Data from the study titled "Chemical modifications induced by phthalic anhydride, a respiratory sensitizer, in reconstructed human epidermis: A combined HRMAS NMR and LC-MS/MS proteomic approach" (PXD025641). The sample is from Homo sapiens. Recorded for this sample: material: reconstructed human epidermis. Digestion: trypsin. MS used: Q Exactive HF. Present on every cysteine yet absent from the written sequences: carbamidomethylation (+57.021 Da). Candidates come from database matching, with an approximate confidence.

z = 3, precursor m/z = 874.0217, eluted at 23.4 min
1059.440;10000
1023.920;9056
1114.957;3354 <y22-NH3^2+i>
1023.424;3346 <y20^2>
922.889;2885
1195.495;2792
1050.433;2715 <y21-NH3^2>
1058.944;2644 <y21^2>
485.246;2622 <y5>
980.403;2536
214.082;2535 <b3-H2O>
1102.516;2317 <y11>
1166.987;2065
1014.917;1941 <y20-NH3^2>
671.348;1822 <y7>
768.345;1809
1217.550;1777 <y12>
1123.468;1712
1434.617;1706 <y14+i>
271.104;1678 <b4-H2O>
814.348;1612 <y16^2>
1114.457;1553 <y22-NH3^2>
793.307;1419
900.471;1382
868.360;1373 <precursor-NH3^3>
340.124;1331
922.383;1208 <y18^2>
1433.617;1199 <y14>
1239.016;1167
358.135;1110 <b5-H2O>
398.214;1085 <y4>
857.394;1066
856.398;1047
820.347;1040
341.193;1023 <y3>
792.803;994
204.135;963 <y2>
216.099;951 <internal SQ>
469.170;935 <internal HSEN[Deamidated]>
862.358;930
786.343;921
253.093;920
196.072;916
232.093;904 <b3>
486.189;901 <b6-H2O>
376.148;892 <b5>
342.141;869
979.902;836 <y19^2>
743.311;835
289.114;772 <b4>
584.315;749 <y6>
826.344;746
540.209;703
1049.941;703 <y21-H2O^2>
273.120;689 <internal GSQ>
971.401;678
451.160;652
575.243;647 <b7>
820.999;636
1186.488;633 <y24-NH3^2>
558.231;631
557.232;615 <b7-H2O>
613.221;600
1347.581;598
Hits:
1) GSSGSQASDSEGHSEN[Deamidated]SDTQSVSGHGK: very strong
Modified residues: deamidation on N16
Error: -4.6 ppm
Bonds covered: 17 of 26
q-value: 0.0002
From protein: Filaggrin (FLG, P20930)
Protein's organism: Homo sapiens
Neutral mass: 2619.043 Da
Order taken from the database: G1-S3, S10-E11, G12-H13, S14-E15, S17-Q20, G26-K27